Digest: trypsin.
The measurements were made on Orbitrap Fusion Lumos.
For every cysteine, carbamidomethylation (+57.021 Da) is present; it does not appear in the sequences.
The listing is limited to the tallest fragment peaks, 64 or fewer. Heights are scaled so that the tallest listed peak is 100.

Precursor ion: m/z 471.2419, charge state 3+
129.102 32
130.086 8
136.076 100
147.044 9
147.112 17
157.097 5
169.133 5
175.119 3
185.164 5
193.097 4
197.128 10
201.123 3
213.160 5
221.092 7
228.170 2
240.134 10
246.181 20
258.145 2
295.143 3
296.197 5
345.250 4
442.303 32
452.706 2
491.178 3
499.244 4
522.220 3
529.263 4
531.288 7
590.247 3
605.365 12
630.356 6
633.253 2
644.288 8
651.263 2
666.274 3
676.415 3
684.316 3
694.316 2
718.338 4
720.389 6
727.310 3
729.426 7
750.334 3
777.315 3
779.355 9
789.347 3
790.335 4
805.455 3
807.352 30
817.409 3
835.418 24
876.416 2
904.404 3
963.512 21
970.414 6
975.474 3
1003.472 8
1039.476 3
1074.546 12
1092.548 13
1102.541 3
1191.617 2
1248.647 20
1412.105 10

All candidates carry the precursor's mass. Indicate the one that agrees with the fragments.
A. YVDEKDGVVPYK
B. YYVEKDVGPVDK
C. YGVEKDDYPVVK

C fits best. The number of matched b and y ions is 6 for A, 3 for B and 14 for C.

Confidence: 99%
Fragment matches:
mz,ion
147.112,y1
246.181,y2
345.250,y3
442.303,y4
605.365,y5
720.389,y6
835.418,y7
963.512,y8
1092.548,y9
1191.617,y10
1248.647,y11
221.092,b2
807.352,b7
970.414,b8
129.102,y1-H2O
130.086,y1-NH3
228.170,y2-H2O
817.409,y7-H2O
1074.546,y9-H2O
789.347,b7-H2O
193.097,a2
779.355,a7
157.097,internal GV
169.133,internal PV-CO
197.128,internal PV
240.134,internal EK-H2O
258.145,internal EK
296.197,internal PVV
491.178,internal DDYP
522.220,internal KDDY
136.076,immonium Y